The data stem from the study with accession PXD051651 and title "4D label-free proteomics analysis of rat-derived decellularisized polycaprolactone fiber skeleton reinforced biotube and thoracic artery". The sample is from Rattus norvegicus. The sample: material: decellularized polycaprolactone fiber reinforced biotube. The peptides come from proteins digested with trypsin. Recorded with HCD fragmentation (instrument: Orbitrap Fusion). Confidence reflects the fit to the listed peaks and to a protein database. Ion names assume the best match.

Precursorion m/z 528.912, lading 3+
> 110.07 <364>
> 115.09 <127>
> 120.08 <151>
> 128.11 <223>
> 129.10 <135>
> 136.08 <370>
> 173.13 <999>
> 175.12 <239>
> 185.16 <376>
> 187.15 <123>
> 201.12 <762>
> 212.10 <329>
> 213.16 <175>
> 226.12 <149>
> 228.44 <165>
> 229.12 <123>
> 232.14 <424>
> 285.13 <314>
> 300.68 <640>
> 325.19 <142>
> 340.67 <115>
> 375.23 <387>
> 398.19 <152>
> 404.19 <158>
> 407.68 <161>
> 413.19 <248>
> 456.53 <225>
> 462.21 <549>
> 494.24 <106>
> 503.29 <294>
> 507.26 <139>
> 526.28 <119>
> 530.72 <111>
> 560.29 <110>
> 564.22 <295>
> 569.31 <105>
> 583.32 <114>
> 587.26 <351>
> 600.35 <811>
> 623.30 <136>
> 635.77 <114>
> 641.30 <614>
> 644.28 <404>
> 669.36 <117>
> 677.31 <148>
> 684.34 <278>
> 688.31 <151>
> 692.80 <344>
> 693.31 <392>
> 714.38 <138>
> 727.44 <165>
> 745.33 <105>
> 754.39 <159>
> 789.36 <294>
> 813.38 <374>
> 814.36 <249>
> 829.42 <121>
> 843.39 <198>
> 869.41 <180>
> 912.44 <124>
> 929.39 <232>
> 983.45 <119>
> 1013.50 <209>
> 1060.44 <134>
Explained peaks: 175.12 is y1 | 232.14 is y2 | 404.19 is y4 | 564.22 is y5 | 677.31 is y6 | 814.36 is y7 | 407.68 is y7(2+) | 929.39 is y8 | 1060.44 is y9 | 530.72 is y9(2+) | 587.26 is y10(2+) | 644.28 is y11(2+) | 692.80 is y12(2+) | 462.21 is y12(3+) | 201.12 is b2 | 635.77 is y11-NH3(2+) | 173.13 is a2 | 325.19 is internal PNL | 110.07 is imm(H)
Peptide call: VTPNLMDHLC[Carbamidomethyl]GN[Deamidated]GR (98%)
PTMs: carbamidomethylation on C10 and deamidation on N12; Formula: C64H105N21O22S2; Calculated mass: 1583.7184 Da; Share of listed intensity explained: 38%; Backbone bonds with an ion: 11 of 13; Protein: Extracellular matrix protein 1 (Ecm1, Q62894); Protein positions: 439-452; Taxon: Rattus norvegicus; Neutral mass: 1583.714 Da